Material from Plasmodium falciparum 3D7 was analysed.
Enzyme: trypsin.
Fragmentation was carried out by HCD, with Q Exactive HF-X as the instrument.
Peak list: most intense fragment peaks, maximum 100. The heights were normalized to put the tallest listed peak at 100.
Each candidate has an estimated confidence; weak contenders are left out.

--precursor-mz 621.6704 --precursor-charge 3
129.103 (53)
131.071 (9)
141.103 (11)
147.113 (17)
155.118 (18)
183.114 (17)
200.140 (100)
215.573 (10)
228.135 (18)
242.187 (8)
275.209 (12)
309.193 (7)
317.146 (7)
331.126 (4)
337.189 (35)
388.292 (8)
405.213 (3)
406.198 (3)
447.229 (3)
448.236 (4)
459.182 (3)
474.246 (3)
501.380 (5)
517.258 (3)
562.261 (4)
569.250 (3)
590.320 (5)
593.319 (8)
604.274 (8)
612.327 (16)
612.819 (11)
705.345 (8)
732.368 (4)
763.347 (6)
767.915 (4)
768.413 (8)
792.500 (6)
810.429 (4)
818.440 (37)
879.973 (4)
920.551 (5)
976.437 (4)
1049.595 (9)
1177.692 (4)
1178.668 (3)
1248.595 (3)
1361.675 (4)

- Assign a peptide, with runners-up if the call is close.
  NITNDQKEQYQILKK - 0.99

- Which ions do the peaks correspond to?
  147.11 y1
275.21 y2
388.29 y3
501.38 y4
792.50 y6
920.55 y7
1049.60 y8
1177.69 y9
767.92 y12(2+)
818.44 y13(2+)
228.14 b2
129.10 y1-H2O
200.14 a2
242.19 internal LK
331.13 internal TND
405.21 internal YQI
459.18 internal TNDQ

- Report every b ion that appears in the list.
  b2.

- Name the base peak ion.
  Peak m/z 200.140 -> a2: the first 2 residues (NI), charge 1+, minus CO.